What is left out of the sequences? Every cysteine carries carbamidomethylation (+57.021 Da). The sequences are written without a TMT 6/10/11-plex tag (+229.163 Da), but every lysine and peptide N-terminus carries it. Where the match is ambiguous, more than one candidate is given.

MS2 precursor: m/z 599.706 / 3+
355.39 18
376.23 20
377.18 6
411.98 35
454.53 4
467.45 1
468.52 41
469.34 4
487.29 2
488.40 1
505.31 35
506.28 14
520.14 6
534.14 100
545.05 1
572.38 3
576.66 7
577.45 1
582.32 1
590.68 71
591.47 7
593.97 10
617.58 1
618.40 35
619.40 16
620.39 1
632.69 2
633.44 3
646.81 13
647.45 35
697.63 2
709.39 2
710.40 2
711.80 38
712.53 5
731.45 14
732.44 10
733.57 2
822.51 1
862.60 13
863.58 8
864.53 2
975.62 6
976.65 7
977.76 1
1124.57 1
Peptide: ISAAHIIMIIEK
Confidence in the match: 0.99
Lower-ranked matches: -
Modified residues: only the fixed ones
Molecular formula: C77[13C]8H147N17[15N]2O20S
Calculated mass: 1796.1000 Da
Bond coverage: 8 of 11
Source protein: ATP-dependent translocase ABCB1 (ABCB1, P08183)
Location: 1003-1014
Measured neutral mass: 1796.096 Da
Fragment annotation: b5 2+ = 355.39, y1 = 376.23, y1 13C = 377.18, b6 2+ = 411.98, b7 2+ = 468.52, y2-H2O = 487.29, y2 = 505.31, y2 13C = 506.28, b8 2+ = 534.14, b4 = 572.38, b9 2+ = 590.68, p-H2O 3+ = 593.97, y3 = 618.40, y3 13C = 619.40, b10 2+ = 646.81, b5 = 709.39, b11 2+ = 711.80, y4 = 731.45, b6 = 822.51, y5 = 862.60, y5 13C = 863.58, y6 = 975.62

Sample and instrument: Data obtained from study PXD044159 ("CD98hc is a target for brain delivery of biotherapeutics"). Taxon: Homo sapiens. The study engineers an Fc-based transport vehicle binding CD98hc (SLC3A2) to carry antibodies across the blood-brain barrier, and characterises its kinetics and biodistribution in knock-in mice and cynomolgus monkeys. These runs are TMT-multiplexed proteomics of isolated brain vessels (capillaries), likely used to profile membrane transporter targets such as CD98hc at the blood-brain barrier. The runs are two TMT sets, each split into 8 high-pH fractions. Digest: trypsin. Acquired on Orbitrap Fusion with CID. Expect fragment mass errors of up to 0.5 m/z.